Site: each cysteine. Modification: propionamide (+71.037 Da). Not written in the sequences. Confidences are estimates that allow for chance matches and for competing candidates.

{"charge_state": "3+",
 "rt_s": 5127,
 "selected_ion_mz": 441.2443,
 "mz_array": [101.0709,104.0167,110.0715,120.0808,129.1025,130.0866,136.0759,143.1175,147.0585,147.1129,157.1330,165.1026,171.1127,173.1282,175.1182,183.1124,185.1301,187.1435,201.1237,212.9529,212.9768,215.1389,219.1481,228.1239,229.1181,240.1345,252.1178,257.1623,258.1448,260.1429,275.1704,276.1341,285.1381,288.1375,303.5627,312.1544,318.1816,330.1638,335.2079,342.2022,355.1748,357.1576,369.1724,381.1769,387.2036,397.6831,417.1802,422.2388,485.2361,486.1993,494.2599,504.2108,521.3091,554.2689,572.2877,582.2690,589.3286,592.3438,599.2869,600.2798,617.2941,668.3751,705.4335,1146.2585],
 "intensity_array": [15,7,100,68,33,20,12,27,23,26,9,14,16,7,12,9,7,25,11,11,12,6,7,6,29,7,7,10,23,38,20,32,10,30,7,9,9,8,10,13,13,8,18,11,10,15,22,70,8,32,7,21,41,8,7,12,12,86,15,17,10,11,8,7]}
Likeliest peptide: CIESLIAVFQK (confidence 99%)
PTMs: only the fixed ones
Calculated mass: 1320.7112 Da
Mass error: -0.1 ppm
Cleavages seen: 9 of 10
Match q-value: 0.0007
Protein's organism: Bos taurus
Residues whose order the peaks leave open: C1-I2
Annotated peaks: {"y1": 147.1129, "y2": 275.1704, "y3": 422.2388, "y4": 521.3091, "y5": 592.3438, "y6": 705.4335, "b2": 288.1375, "b3": 417.1802, "b4": 504.2108, "b5": 617.2941, "y1-18": 129.1025, "y1-17": 130.0866, "y2-18": 257.1623, "y2-17": 258.1448, "b4-18": 486.1993, "b5-18": 599.2869, "a1": 147.0585, "a2": 260.1429, "int. AV-28": 143.1175, "int. IA-28": 157.1330, "int. AV": 171.1127, "int. SL-28": 173.1282, "int. SL-18": 183.1124, "int. IA": 185.1301, "int. SL": 201.1237, "int. FQ": 276.1341, "int. IES-18": 312.1544, "int. AVF": 318.1816, "int. IES": 330.1638, "Imm-Q": 101.0709, "Imm-F": 120.0808}

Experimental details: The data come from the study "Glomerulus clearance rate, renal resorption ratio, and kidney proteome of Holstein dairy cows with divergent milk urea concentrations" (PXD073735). Sample origin: Bos taurus. Sample conditions: strain: German Holstein; material: kidney cortex and medulla; medium: total mixed ration, 15% crude protein. Peptides were generated by digestion with trypsin. Note that the instrument was Q Exactive HF.